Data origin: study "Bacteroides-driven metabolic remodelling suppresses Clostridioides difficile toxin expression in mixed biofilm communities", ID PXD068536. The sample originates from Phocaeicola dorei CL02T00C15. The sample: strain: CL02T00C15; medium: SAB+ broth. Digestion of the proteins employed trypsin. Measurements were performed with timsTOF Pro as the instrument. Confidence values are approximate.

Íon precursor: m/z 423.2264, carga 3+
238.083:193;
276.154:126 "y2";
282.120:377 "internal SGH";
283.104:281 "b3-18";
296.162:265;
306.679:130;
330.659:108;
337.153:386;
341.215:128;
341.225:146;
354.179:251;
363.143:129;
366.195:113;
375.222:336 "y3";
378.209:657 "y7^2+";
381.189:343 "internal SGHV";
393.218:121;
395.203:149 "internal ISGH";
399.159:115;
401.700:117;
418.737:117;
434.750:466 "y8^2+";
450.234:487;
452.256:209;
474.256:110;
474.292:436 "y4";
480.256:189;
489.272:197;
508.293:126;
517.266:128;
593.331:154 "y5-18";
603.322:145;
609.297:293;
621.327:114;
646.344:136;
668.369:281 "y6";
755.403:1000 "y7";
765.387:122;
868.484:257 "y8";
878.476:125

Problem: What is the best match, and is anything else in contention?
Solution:
#1 EGNVISGHVVEK - 0.99

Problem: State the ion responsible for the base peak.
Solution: m/z 755.403 = y7; the last 7 residues (SGHVVEK), charge 1+.